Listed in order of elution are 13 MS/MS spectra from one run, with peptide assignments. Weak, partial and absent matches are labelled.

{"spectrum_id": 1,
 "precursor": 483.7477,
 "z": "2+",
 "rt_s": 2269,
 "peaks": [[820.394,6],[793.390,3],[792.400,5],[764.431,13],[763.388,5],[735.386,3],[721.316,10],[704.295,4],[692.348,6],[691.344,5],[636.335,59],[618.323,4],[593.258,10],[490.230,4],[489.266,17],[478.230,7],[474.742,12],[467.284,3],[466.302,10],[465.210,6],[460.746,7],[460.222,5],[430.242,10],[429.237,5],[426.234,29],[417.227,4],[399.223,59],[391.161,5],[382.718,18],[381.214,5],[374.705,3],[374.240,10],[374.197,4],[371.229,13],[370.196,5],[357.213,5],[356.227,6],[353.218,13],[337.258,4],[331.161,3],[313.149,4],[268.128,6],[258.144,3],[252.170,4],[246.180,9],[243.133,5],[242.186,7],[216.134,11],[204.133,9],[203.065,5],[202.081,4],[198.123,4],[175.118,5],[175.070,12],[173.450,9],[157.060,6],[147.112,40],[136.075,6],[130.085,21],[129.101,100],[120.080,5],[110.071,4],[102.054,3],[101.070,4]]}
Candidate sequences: not identified

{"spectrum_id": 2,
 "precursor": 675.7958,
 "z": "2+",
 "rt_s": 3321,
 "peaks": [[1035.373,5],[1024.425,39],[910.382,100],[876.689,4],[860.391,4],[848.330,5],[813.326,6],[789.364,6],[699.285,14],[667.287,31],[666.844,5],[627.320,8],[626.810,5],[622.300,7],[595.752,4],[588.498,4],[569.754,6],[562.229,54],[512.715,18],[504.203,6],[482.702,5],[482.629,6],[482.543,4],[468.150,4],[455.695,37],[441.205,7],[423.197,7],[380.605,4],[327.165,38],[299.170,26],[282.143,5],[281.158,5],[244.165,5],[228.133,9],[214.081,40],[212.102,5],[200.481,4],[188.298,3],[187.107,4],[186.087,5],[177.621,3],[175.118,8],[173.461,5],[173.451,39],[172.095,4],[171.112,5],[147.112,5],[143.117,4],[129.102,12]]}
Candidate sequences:
1. [+27.9949]-NALNPNHPC[+58.0055]ER (prob. 35%)
Fragment assignments:
* 175.12 = y(1)
* 562.23 = y(4)
* 699.29 = y(5)
* 813.33 = y(6)
* 910.38 = y(7)
* 455.70 = y(7)++
* 1024.43 = y(8)
* 512.72 = y(8)++
* 214.08 = b(2)
* 327.17 = b(3)
* 441.21 = b(4)
* 789.36 = b(7)
* 504.20 = y(8)-NH3++
* 423.20 = b(4)-H2O
* 186.09 = a(2)
* 299.17 = a(3)
* 667.29 = p-NH3++
* 212.10 = internal NP
* 228.13 = internal LN

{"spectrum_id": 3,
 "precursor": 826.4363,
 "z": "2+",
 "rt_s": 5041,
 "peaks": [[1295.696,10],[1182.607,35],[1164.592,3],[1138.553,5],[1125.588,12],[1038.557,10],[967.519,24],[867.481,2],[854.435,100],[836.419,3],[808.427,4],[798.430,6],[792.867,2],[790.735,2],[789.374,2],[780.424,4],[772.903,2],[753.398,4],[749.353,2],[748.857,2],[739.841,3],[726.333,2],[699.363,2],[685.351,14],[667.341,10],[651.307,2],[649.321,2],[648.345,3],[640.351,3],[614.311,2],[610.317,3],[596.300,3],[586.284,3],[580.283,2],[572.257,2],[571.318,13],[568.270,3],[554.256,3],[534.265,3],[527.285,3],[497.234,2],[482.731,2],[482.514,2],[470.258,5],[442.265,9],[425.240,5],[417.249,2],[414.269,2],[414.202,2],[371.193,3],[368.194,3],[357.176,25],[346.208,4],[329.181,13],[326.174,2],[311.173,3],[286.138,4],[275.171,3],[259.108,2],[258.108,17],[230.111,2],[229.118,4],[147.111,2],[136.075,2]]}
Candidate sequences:
1. AGEVIGSALPAS[Formyl]PGAAAGK (prob. 85%)
Modified residues: formylation on S12; Theoretical neutral mass: 1650.8577 Da
Fragment assignments:
* 147.11 = y(1)
* 275.17 = y(3)
* 346.21 = y(4)
* 417.25 = y(5)
* 571.32 = y(7)
* 854.44 = y(10)
* 967.52 = y(11)
* 1038.56 = y(12)
* 1125.59 = y(13)
* 1182.61 = y(14)
* 1295.70 = y(15)
* 648.35 = y(15)++
* 258.11 = b(3)
* 357.18 = b(4)
* 470.26 = b(5)
* 527.29 = b(6)
* 614.31 = b(7)
* 685.35 = b(8)
* 798.43 = b(9)
* 329.18 = y(4)-NH3
* 836.42 = y(10)-H2O
* 1164.59 = y(14)-H2O
* 753.40 = y(17)-H2O++
* 596.30 = b(7)-H2O
* 667.34 = b(8)-H2O
* 780.42 = b(9)-H2O
* 230.11 = a(3)
* 442.27 = a(5)
* 229.12 = internal EV
* 286.14 = internal GEV
* 368.19 = internal PGAAA

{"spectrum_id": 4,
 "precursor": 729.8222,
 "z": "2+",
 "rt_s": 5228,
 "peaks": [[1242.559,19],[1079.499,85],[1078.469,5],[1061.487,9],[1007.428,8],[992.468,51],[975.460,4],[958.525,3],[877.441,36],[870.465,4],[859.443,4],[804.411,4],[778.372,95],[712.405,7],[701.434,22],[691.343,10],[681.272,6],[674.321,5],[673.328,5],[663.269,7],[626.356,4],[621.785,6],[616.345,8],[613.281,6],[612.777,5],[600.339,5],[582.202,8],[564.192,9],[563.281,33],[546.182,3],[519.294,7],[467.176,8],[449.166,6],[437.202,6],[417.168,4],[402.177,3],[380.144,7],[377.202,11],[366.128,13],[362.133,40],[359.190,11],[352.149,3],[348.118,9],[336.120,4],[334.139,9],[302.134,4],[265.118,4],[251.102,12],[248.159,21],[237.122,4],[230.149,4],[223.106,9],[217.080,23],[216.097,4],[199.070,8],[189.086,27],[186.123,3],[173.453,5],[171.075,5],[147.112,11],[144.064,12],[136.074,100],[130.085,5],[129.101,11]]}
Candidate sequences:
1. DTYSDVSQWETK (prob. 75%)
Fragment assignments:
* 147.11 = y(1)
* 248.16 = y(2)
* 377.20 = y(3)
* 563.28 = y(4)
* 691.34 = y(5)
* 778.37 = y(6)
* 877.44 = y(7)
* 992.47 = y(8)
* 1079.50 = y(9)
* 1242.56 = y(10)
* 621.79 = y(10)++
* 217.08 = b(2)
* 380.14 = b(3)
* 467.18 = b(4)
* 582.20 = b(5)
* 681.27 = b(6)
* 129.10 = y(1)-H2O
* 130.09 = y(1)-NH3
* 230.15 = y(2)-H2O
* 359.19 = y(3)-H2O
* 673.33 = y(5)-H2O
* 1061.49 = y(9)-H2O
* 612.78 = y(10)-H2O++
* 199.07 = b(2)-H2O
* 362.13 = b(3)-H2O
* 449.17 = b(4)-H2O
* 564.19 = b(5)-H2O
* 189.09 = a(2)
* 352.15 = a(3)
* 216.10 = internal SQ
* 223.11 = internal YS-CO
* 237.12 = internal TY-CO
* 251.10 = internal YS
* 265.12 = internal TY
* 302.13 = internal SDV
* 348.12 = internal YSD-H2O
* 366.13 = internal YSD
* 402.18 = internal SQW
* 136.07 = imm. Y
* 613.28 = y(10)-H2O++ isotope

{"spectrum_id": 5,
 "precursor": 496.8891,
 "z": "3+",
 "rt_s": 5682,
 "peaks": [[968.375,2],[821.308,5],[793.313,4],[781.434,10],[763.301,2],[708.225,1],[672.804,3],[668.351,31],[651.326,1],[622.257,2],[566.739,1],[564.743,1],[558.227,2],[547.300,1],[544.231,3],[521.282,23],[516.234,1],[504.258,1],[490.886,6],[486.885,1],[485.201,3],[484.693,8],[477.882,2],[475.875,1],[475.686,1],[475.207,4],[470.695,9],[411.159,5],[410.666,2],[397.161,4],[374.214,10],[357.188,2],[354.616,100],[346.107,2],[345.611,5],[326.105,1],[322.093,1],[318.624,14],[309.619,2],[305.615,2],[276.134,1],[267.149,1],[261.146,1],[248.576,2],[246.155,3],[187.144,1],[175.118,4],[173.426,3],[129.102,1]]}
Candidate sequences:
1. GSAQNPDIFFQAR with a calcium ion in place of two protons (+37.947 Da); the site is not settled (prob. 90%)
Fragment assignments:
* 175.12 = y(1)
* 246.16 = y(2)
* 374.21 = y(3)
* 521.28 = y(4)
* 261.15 = y(4)++
* 668.35 = y(5)
* 781.43 = y(6)
* 516.23 = y(8)++
* 672.80 = y(11)++
* 477.88 = y(12)+++
* 708.23 = b(7)
* 821.31 = b(8)
* 968.38 = b(9)
* 357.19 = y(3)-NH3
* 504.26 = y(4)-NH3
* 651.33 = y(5)-NH3
* 564.74 = y(9)-NH3++
* 793.31 = a(8)
* 490.89 = p-H2O+++

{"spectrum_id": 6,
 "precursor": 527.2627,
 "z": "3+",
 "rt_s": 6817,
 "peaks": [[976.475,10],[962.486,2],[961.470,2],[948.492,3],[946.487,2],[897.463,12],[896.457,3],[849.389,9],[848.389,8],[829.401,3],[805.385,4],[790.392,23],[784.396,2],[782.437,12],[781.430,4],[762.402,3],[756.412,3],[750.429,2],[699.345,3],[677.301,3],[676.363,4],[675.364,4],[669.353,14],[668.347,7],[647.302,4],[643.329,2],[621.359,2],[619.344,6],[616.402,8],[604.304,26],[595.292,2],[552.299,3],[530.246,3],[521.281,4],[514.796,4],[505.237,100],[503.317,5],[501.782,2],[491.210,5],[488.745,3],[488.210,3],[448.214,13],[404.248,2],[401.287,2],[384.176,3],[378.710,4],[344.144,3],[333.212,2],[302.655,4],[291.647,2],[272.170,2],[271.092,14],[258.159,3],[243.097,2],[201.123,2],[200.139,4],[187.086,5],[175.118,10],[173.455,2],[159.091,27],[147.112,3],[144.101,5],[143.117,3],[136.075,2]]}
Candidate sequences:
1. IK[Carboxymethyl]DDLFWVGGTDR (prob. 70%)
Fragment assignments:
* 175.12 = y(1)
* 448.21 = y(4)
* 505.24 = y(5)
* 604.30 = y(6)
* 302.66 = y(6)++
* 530.25 = b(4)
* 643.33 = b(5)
* 790.39 = b(6)
* 976.48 = b(7)
* 488.75 = b(7)++
* 595.29 = b(10)++
* 488.21 = y(5)-NH3
* 762.40 = a(6)
* 344.14 = internal DDL
* 491.21 = internal DDLF
* 159.09 = imm. W

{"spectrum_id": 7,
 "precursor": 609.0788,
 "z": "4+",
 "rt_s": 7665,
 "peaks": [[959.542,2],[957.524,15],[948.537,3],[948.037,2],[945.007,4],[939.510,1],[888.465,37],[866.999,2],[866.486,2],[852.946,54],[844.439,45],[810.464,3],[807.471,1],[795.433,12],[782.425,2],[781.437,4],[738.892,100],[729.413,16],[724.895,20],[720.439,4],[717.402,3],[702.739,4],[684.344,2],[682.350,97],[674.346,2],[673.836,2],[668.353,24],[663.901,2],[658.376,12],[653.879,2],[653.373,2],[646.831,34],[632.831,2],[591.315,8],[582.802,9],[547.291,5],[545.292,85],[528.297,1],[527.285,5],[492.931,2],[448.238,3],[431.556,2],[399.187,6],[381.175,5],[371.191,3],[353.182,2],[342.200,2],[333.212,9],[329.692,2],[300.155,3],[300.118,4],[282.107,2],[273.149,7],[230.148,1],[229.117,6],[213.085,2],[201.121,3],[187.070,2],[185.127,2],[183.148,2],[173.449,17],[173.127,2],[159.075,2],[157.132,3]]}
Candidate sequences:
1. VRLYRPFC[+58.0055]AQALIDAIPDSVK (prob. 40%)
Fragment assignments:
* 333.21 = y(3)
* 448.24 = y(4)
* 545.29 = y(5)
* 273.15 = y(5)++
* 658.38 = y(6)
* 329.69 = y(6)++
* 729.41 = y(7)
* 844.44 = y(8)
* 957.52 = y(9)
* 230.15 = b(5)+++
* 582.80 = b(9)++
* 646.83 = b(10)++
* 431.56 = b(10)+++
* 682.35 = b(11)++
* 738.89 = b(12)++
* 492.93 = b(12)+++
* 795.43 = b(13)++
* 852.95 = b(14)++
* 888.47 = b(15)++
* 945.01 = b(16)++
* 527.29 = y(5)-H2O
* 939.51 = y(9)-H2O
* 673.84 = b(11)-NH3++
* 157.13 = internal AL-CO
* 159.08 = internal DA-CO
* 185.13 = internal AL
* 187.07 = internal DA
* 201.12 = internal ID-CO
* 213.09 = internal PD
* 229.12 = internal ID
* 282.11 = internal PDS-H2O
* 300.12 = internal PDS
* 300.16 = internal IDA
* 342.20 = internal LID
* 399.19 = internal PDSV

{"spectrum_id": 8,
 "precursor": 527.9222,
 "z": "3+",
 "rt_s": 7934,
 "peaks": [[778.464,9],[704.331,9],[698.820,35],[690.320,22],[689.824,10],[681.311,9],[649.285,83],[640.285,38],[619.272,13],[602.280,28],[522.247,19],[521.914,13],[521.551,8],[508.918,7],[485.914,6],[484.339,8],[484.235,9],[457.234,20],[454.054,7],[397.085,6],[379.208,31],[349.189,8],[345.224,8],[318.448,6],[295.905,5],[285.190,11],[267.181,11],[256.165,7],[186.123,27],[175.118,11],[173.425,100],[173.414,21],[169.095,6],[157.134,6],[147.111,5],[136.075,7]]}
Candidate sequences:
1. GKVPFINFFDGFR with a calcium ion in place of two protons (+37.947 Da) (unlocalised) (prob. 40%)
Fragment assignments:
* 175.12 = y(1)
* 379.21 = y(3)
* 649.29 = y(10)++
* 698.82 = y(11)++
* 186.12 = b(2)
* 285.19 = b(3)
* 602.28 = b(10)++
* 704.33 = b(12)++
* 640.29 = y(10)-H2O++
* 689.82 = y(11)-H2O++
* 169.10 = b(2)-NH3
* 267.18 = b(3)-H2O
* 521.91 = p-H2O+++
* 522.25 = p-NH3+++

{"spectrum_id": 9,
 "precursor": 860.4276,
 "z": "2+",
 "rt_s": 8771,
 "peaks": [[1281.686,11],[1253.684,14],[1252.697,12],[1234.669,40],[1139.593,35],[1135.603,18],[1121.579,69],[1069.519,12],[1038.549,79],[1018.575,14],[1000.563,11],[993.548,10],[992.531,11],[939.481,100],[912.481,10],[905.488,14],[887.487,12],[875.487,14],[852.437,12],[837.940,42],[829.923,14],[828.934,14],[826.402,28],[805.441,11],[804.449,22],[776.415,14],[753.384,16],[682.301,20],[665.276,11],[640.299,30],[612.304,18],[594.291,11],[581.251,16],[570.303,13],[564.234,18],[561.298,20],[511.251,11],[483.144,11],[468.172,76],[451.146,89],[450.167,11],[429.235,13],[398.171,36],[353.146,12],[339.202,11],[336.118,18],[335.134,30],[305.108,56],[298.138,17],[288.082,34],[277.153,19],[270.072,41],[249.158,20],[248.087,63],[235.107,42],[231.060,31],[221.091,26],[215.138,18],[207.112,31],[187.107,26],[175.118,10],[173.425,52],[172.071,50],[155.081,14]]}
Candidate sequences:
1. YAYLEK[Carboxymethyl]LVTLYGND (prob. 75%)
Fragment assignments:
* 248.09 = y(2)
* 305.11 = y(3)
* 468.17 = y(4)
* 581.25 = y(5)
* 682.30 = y(6)
* 235.11 = b(2)
* 398.17 = b(3)
* 511.25 = b(4)
* 640.30 = b(5)
* 826.40 = b(6)
* 939.48 = b(7)
* 1038.55 = b(8)
* 1139.59 = b(9)
* 570.30 = b(9)++
* 1252.70 = b(10)
* 231.06 = y(2)-NH3
* 288.08 = y(3)-NH3
* 450.17 = y(4)-H2O
* 451.15 = y(4)-NH3
* 564.23 = y(5)-NH3
* 665.28 = y(6)-NH3
* 1121.58 = b(9)-H2O
* 561.30 = b(9)-H2O++
* 1234.67 = b(10)-H2O
* 207.11 = a(2)
* 612.30 = a(5)
* 172.07 = internal GN
* 215.14 = internal TL
* 221.09 = internal YG
* 249.16 = internal YL-CO
* 277.15 = internal YL
* 335.13 = internal YGN
* 429.24 = internal LEK[Carboxymethyl]

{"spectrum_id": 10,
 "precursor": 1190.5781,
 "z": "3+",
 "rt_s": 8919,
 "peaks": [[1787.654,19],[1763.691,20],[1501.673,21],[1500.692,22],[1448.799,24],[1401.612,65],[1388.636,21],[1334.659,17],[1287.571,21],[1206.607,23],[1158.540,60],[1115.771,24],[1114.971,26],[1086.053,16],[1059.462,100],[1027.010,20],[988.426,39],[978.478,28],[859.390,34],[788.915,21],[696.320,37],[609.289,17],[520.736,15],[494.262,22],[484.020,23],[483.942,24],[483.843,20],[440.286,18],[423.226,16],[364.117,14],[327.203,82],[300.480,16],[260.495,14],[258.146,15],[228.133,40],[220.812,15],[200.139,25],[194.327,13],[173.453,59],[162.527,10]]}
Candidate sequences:
1. NLVIQPTHLM[Oxidation]NGLEYTDLVNEVAEYSDAFEK at M+1 (prob. 98%)
Modified residues: oxidation on M10; Theoretical neutral mass: 3567.7079 Da
Fragment assignments:
* 423.23 = y(3)
* 494.26 = y(4)
* 609.29 = y(5)
* 696.32 = y(6)
* 859.39 = y(7)
* 988.43 = y(8)
* 1059.46 = y(9)
* 1158.54 = y(10)
* 1287.57 = y(11)
* 1401.61 = y(12)
* 1500.69 = y(13)
* 228.13 = b(2)
* 327.20 = b(3)
* 440.29 = b(4)
* 788.92 = b(14)++
* 978.48 = b(17)++
* 258.15 = y(2)-H2O
* 200.14 = a(2)

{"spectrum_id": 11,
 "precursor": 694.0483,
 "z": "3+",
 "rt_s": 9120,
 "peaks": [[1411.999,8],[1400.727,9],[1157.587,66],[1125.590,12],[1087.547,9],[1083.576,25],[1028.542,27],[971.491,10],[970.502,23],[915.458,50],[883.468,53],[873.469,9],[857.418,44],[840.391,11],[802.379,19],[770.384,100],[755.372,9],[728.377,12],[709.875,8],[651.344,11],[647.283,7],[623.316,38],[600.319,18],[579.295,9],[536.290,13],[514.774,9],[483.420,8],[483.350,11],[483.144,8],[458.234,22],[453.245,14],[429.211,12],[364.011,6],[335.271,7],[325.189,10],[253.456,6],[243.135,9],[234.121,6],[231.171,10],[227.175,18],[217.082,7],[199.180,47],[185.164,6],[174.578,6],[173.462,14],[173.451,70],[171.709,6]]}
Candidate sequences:
1. LIPINQFQELIFSNQFK at M+1 (prob. 99%)
Modified residues: none; Theoretical neutral mass: 2078.1201 Da
Fragment assignments:
* 536.29 = y(4)
* 623.32 = y(5)
* 770.38 = y(6)
* 883.47 = y(7)
* 1125.59 = y(9)
* 1400.73 = y(11)
* 227.18 = b(2)
* 1083.58 = b(9)
* 199.18 = a(2)
* 325.19 = internal PIN
* 453.25 = internal PINQ
* 600.32 = internal PINQF
* 728.38 = internal PINQFQ

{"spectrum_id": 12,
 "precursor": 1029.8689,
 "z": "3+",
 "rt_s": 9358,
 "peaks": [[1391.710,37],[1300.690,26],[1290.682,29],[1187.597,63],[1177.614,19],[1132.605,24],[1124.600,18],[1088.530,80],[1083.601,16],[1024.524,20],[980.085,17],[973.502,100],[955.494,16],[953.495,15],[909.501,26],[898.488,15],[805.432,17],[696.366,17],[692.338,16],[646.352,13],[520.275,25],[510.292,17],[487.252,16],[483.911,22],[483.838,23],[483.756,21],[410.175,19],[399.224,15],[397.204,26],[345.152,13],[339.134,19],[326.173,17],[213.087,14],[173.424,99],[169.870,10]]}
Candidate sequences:
1. GIK[Carboxymethyl]YPLADFNITPDIAIVDPALAETM[Oxidation]PK (prob. 35%)
Fragment assignments:
* 692.34 = y(6)
* 973.50 = y(9)
* 487.25 = y(9)++
* 1088.53 = y(10)
* 1187.60 = y(11)
* 1300.69 = y(12)
* 520.28 = b(4)
* 1290.68 = b(11)
* 1391.71 = b(12)
* 696.37 = b(12)++
* 909.50 = y(9)-CH4SO
* 955.49 = y(9)-H2O
* 1024.52 = y(10)-CH4SO
* 213.09 = internal PD
* 326.17 = internal PDI
* 399.22 = internal AIVD
* 510.29 = internal PDIAI

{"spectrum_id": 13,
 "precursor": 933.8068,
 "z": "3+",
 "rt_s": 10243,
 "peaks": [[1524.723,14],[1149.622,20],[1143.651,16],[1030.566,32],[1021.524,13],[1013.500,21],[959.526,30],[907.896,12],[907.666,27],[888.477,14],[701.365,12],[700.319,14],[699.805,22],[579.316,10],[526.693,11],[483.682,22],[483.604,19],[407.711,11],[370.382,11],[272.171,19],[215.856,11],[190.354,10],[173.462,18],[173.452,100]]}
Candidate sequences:
1. FSINSDDSTFVNAASVIAAQWASVGIK at M+1 (prob. 60%)
Fragment assignments:
* 888.48 = y(8)
* 959.53 = y(9)
* 1030.57 = y(10)
* 1143.65 = y(11)

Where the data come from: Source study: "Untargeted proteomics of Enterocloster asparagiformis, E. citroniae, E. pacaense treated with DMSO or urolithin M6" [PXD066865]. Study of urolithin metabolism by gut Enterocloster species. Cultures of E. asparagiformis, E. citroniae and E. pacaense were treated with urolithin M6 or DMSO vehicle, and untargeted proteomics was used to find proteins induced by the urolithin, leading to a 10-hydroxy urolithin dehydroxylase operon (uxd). Conditions of this sample: material: cell lysate; treatment: vehicle (DMSO); time: 4 h. Peptides were produced with trypsin as the protease. The data come from Orbitrap Fusion.